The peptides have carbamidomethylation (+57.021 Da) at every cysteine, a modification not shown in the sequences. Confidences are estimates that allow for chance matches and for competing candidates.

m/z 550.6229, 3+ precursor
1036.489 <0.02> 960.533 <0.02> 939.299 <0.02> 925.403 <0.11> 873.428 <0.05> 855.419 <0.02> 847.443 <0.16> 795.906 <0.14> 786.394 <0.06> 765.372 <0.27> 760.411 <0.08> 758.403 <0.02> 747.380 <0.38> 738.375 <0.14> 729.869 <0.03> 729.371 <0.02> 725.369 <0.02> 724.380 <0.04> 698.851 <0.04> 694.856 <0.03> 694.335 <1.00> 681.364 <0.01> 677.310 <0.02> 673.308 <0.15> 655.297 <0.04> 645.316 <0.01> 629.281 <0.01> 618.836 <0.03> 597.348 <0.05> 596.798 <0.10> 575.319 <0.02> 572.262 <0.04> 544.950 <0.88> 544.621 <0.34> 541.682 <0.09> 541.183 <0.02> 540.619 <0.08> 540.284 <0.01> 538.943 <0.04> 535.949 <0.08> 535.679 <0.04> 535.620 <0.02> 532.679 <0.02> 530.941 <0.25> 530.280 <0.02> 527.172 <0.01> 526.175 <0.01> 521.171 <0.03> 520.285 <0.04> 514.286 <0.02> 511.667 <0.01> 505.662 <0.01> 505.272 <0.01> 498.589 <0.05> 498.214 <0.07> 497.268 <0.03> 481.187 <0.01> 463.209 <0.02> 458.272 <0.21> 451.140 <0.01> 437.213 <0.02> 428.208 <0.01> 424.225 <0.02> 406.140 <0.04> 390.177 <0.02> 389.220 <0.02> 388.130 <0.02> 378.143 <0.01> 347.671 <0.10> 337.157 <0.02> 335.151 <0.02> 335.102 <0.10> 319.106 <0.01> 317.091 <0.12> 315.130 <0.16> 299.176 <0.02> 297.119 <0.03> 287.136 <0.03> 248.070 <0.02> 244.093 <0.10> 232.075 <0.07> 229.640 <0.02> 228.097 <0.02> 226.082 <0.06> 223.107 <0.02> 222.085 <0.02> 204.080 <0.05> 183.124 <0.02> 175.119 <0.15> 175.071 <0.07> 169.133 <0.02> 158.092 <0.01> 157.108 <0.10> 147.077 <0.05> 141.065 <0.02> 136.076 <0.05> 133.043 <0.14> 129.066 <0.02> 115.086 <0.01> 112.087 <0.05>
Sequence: RPCSATISYRPVSR - secure
Mods: only the fixed ones
Chemical formula: C69H116N24O21S
Precursor error: +0.1 ppm
Intensity explained: 50%
Bond coverage: 13 of 13
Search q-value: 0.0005
Protein's organism: Homo sapiens
Precursor neutral mass: 1648.847 Da
Order not fixed by the main ion series: none
Identified fragments: Imm-R-NH3 (112.087) | Imm-C(cam) (133.043) | Imm-Y (136.076) | y1-H2O (157.108) | y1-NH3 (158.092) | y1 (175.119) | y4 2+ (229.640) | internal CS (248.070) | y5-NH3 2+ (299.176) | internal CSA (319.106) | b6 2+ (337.157) | y6 2+ (389.220) | y7-NH3 2+ (424.225) | b8-H2O 2+ (428.208) | b8 2+ (437.213) | y4 (458.272) | y13 3+ (498.589) | internal ISYR (520.285) | precursor-H2O 3+ (544.621) | precursor-NH3 3+ (544.950) | b5 (572.262) | y10 2+ (575.319) | b10 2+ (596.798) | y5-NH3 (597.348) | y11 2+ (618.836) | b11 2+ (645.316) | b6-H2O (655.297) | b6 (673.308) | b12 2+ (694.856) | y12 2+ (698.851) | b13-H2O 2+ (729.371) | b13-NH3 2+ (729.869) | b13 2+ (738.375) | y13 2+ (747.380) | a7 (758.403) | y6-NH3 (760.411) | b7 (786.394) | y7-NH3 (847.443) | b8-H2O (855.419) | b8 (873.428) | y8-NH3 (960.533) | b9 (1036.489)

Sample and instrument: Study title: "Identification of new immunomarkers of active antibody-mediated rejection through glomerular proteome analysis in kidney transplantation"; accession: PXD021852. The sample was sourced from Homo sapiens. Glomeruli were laser-microdissected from formalin-fixed kidney allograft biopsies to characterise the glomerular proteome of active and chronic active antibody-mediated rejection compared with stable graft controls. Each biopsy was analysed in duplicate by label-free proteomics. Sample conditions: material: laser-microdissected glomeruli from FFPE kidney allograft biopsy. Digestion was done with trypsin. Which instrument? Orbitrap Fusion Lumos.